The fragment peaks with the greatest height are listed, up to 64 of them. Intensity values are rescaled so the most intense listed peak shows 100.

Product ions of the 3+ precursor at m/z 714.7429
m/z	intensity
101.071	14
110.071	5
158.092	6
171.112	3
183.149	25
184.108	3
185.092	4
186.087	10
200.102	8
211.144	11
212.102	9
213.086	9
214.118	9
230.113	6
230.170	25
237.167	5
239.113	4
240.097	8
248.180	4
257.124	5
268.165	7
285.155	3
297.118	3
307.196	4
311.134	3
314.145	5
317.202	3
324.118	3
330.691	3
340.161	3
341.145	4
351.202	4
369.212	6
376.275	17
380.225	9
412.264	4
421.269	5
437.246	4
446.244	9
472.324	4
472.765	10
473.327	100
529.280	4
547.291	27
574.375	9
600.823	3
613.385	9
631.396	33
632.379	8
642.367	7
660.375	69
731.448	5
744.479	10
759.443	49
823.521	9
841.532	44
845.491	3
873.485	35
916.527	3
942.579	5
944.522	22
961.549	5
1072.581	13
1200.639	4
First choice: (+229.16)-SETLVNAQQTPLGTPK(+229.16)
Confidence: very high
Calculated monoisotopic mass: 2141.2098 Da | Intensity explained: 88% | Bond coverage: 15 of 15 | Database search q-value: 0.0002 | From protein: Paralemmin-1 (Palm, Q9Z0P4) | Residues: 132-147 | Neutral mass: 2141.207 Da | Order not shown by the fragments: none
Annotation:
101.071	14	Q immonium
110.071	5	unknown
158.092	6	internal NA-CO
171.112	3	internal LG
183.149	25	internal PL-CO
184.108	3	unknown
185.092	4	unknown
186.087	10	internal NA
200.102	8	internal AQ
211.144	11	internal PL
212.102	9	internal QT-H2O
213.086	9	unknown
214.118	9	internal VN
230.113	6	internal QT
230.170	25	intact tag
237.167	5	y2 2+
239.113	4	unknown
240.097	8	unknown
248.180	4	unknown
257.124	5	internal QQ
268.165	7	internal PLG
285.155	3	internal VNA
297.118	3	unknown
307.196	4	y4-H2O 2+
311.134	3	unknown
314.145	5	internal NAQ
317.202	3	b1
324.118	3	unknown
330.691	3	unknown
340.161	3	unknown
341.145	4	unknown
351.202	4	unknown
369.212	6	internal TPLG
376.275	17	y1
380.225	9	unknown
412.264	4	y6-H2O 2+
421.269	5	y6 2+
437.246	4	unknown
446.244	9	b2
472.324	4	unknown
472.765	10	unknown
473.327	100	y2
529.280	4	b3-H2O
547.291	27	b3
574.375	9	y3
600.823	3	unknown
613.385	9	y4-H2O
631.396	33	y4
632.379	8	a4
642.367	7	b4-H2O
660.375	69	b4
731.448	5	a5
744.479	10	y5
759.443	49	b5
823.521	9	y6-H2O
841.532	44	y6
845.491	3	a6
873.485	35	b6
916.527	3	a7
942.579	5	y7
944.522	22	b7
961.549	5	unknown
1072.581	13	b8
1200.639	4	b9

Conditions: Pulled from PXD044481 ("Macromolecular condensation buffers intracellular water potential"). The sample under study is from Mus musculus. Recorded for this sample: material: primary lung fibroblasts; tmt channels: control, hypoosmotic, hyperosmotic, low temperature, high temperature (duplicates) mixed in one run. Proteins were digested with trypsin. Spectra were acquired by HCD fragmentation; the instrument was Q Exactive.